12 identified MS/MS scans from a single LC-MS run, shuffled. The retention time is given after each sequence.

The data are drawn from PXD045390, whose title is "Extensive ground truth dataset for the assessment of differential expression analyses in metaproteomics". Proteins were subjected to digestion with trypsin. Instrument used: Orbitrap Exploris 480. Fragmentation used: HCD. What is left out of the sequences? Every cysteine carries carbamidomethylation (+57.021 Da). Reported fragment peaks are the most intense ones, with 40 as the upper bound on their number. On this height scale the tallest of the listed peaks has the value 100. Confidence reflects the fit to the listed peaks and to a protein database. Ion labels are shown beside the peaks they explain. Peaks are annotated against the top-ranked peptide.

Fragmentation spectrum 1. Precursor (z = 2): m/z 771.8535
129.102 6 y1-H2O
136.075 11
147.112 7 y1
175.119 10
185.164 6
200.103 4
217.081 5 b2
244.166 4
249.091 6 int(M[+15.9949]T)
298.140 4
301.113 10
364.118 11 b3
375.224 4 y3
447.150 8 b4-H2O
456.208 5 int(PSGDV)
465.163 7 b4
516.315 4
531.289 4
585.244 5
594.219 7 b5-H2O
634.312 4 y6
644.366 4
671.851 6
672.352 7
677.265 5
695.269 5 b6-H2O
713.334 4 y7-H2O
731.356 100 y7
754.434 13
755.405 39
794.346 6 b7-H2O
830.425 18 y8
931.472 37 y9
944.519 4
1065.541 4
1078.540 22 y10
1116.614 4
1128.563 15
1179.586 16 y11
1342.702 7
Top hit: TDM[+15.9949]TFTVPSGDVEK
Estimated confidence: 99%
Competing matches: none in contention
Elution time: 74.1 minutes

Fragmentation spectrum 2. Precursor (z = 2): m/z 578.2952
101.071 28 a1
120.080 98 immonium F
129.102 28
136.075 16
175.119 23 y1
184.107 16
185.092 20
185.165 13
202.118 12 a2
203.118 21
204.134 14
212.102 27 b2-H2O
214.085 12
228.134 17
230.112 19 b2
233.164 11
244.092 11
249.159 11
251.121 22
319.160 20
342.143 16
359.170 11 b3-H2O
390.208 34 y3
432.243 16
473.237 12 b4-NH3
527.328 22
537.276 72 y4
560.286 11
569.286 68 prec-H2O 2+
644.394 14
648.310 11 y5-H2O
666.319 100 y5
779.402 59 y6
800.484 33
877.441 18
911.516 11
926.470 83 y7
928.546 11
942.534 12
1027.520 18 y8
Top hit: QTFLEFSQR
Estimated confidence: 99%
Competing matches: none in contention
Elution time: 78.3 minutes

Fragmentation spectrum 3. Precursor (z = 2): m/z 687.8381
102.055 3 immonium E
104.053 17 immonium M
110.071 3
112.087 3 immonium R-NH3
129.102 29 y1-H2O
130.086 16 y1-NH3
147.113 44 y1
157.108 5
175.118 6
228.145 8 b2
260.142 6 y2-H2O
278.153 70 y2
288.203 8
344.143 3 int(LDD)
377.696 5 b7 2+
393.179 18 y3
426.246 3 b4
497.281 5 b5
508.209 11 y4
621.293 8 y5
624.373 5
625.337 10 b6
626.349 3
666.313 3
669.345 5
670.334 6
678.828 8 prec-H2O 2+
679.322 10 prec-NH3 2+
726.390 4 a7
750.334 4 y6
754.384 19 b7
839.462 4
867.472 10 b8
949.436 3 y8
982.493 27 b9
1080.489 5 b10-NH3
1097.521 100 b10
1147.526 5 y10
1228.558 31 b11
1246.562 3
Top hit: RAPTAQELDDMK
Estimated confidence: 99%
Competing matches: none in contention
Elution time: 46.3 minutes

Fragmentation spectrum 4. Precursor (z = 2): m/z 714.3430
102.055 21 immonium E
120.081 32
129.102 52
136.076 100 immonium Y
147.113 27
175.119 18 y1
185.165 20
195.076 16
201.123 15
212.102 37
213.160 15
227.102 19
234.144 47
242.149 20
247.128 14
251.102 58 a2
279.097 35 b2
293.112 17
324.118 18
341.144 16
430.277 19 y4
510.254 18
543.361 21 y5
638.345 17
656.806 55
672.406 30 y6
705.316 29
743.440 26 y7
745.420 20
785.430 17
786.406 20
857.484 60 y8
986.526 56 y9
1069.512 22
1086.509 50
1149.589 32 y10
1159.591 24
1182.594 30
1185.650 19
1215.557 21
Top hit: DYYENAEIAALR
Estimated confidence: 99%
Competing matches: none in contention
Elution time: 90.4 minutes

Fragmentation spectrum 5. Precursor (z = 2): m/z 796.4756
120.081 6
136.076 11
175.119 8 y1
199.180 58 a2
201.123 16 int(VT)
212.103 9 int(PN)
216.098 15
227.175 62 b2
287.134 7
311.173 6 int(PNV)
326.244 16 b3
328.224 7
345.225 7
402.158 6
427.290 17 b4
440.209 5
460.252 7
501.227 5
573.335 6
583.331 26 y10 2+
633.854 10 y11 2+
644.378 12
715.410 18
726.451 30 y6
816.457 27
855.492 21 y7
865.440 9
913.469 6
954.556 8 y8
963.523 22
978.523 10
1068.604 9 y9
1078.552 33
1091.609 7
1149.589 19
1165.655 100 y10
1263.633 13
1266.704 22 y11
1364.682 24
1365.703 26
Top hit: LLVTPNVEPEVIIR
Estimated confidence: 99%
Competing matches: none in contention
Likely interfering peptide: LITNADFTAALDVAR/2 at m/z 795.93, with b3 328.224, y3 345.225, y4 460.252, y5 573.335, y7 715.410, y8 816.457, y9 963.523, y10 1078.552, y11 1149.589, y12 1263.633, y13 1364.682
Elution time: 110.0 minutes

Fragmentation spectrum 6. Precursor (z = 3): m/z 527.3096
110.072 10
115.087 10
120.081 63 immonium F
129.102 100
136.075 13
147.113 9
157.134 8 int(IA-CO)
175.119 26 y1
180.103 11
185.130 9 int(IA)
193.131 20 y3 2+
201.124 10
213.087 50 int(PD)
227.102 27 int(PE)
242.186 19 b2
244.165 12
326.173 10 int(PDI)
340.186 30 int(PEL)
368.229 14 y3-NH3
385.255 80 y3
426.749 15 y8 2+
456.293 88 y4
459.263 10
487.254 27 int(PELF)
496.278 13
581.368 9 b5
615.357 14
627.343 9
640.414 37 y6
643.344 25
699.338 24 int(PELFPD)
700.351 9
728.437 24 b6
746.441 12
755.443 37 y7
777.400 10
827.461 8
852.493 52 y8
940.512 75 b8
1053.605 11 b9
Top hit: IKPELFPDIAAPIR
Estimated confidence: 99%
Competing matches: none in contention
Elution time: 101.1 minutes

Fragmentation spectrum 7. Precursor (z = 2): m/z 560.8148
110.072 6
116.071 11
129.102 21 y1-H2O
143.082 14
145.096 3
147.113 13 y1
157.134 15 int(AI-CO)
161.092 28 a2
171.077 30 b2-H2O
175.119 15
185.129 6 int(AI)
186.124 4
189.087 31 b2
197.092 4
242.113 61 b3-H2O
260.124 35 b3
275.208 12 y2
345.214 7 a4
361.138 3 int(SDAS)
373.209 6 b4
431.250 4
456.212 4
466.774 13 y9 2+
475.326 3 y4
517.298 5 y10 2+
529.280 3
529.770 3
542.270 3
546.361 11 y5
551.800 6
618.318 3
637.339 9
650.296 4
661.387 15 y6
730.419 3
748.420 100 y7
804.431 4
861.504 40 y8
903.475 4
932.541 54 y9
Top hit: STAISDASIKK
Estimated confidence: 99%
Competing matches: none in contention
Elution time: 38.1 minutes

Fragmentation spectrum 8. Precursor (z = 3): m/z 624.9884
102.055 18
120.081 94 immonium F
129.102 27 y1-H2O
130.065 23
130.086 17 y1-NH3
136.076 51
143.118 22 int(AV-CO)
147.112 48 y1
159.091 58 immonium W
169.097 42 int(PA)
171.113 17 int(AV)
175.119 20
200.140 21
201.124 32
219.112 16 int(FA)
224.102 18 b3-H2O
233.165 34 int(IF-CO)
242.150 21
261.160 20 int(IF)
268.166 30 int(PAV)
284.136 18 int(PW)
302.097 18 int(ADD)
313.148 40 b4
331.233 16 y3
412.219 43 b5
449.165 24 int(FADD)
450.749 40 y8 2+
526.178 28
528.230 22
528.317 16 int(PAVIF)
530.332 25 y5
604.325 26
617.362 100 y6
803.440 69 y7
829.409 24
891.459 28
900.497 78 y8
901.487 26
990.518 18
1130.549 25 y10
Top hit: GSPAVIFADDPWSAQAIK
Estimated confidence: 99%
Competing matches: none in contention
Elution time: 113.9 minutes

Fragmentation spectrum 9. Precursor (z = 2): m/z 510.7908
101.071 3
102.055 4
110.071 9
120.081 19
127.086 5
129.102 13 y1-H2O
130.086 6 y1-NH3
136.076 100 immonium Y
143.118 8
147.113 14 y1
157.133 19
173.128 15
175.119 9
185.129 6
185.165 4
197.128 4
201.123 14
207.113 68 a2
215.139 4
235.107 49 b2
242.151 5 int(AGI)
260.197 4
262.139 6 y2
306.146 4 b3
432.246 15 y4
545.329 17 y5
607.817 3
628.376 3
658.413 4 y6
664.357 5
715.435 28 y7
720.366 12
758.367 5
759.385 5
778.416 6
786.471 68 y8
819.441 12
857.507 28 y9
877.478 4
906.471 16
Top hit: YAAGILGLDK
Estimated confidence: 99%
Competing matches: none in contention
Elution time: 80.3 minutes

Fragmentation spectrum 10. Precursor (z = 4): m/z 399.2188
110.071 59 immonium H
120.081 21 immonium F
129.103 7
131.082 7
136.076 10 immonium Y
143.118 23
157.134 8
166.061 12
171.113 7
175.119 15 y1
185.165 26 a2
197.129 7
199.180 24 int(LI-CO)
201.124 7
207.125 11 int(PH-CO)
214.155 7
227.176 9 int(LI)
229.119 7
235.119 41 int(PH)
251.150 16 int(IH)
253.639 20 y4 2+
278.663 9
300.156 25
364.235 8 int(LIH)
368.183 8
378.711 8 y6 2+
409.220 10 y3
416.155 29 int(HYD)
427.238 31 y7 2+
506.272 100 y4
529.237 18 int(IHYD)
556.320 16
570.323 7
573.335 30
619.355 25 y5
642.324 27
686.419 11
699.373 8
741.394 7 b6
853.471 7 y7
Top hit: VLIHYDPHLPFSR
Estimated confidence: 99%
Competing matches: none in contention
Elution time: 83.4 minutes

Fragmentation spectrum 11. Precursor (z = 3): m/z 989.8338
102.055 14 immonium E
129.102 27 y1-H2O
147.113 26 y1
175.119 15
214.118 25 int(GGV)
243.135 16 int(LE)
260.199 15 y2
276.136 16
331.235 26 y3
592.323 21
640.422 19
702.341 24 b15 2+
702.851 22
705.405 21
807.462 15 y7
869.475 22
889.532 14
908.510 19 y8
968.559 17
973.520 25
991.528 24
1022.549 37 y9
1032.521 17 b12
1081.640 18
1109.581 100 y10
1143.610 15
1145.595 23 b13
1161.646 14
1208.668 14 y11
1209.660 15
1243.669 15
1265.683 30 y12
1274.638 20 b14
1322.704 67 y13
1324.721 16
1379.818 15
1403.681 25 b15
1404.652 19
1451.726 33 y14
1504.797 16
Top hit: AGASGSGPVKGYLEELEGGVSNTETFVAIK
Estimated confidence: 99%
Competing matches: none in contention
Elution time: 116.2 minutes

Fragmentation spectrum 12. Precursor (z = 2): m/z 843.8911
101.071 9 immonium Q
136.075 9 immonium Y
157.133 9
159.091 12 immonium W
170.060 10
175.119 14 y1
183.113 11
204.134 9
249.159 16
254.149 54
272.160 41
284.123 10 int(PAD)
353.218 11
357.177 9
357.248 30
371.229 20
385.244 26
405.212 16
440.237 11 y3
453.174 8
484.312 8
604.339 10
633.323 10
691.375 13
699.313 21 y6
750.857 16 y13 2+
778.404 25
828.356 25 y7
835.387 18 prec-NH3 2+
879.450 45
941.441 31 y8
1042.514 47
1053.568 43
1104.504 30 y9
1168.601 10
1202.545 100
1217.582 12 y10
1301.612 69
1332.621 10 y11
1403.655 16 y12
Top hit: WPADLYLEGSDQHR
Estimated confidence: 90%
Competing matches: none in contention
Likely interfering peptide: LSAIVCYTSSGTTGLR/2 at m/z 843.43, with b3 272.160, b4 385.244, b5 484.312, y6 604.339, y7 691.375, y8 778.404, y9 879.450, y10 1042.514, y11 1202.545, y12 1301.612
Elution time: 82.0 minutes